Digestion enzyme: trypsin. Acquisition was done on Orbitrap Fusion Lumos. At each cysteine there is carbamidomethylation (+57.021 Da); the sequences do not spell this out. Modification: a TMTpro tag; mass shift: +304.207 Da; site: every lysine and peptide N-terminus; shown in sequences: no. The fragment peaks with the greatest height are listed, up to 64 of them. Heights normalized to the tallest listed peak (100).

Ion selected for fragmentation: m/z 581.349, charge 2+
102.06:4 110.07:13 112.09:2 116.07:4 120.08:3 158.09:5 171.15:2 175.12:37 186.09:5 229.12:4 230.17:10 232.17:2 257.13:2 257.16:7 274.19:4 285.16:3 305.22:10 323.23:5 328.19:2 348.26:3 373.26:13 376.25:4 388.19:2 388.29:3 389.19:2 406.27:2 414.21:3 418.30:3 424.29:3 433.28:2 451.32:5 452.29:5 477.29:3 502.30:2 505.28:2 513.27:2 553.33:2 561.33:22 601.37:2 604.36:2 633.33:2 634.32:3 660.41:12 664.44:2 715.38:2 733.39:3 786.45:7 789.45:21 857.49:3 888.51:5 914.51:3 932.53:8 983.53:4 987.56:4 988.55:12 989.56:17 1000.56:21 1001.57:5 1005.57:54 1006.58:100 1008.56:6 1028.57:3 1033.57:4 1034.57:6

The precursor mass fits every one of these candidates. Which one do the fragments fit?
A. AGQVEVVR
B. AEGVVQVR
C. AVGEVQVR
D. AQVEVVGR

Selected: A, AGQVEVVR.

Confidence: confident, 99%
Peak assignments: 102.06 (Imm-E), 112.09 (Imm-R-NH3), 158.09 (y1-NH3), 175.12 (y1), 257.16 (y2-NH3), 274.19 (y2), 285.16 (int(GQV)), 305.22 (whole tag), 328.19 (int(VEV)), 348.26 (a1), 373.26 (y3), 376.25 (b1), 433.28 (b2), 502.30 (y4), 561.33 (b3), 601.37 (y5), 660.41 (b4), 786.45 (y7), 789.45 (b5), 888.51 (b6)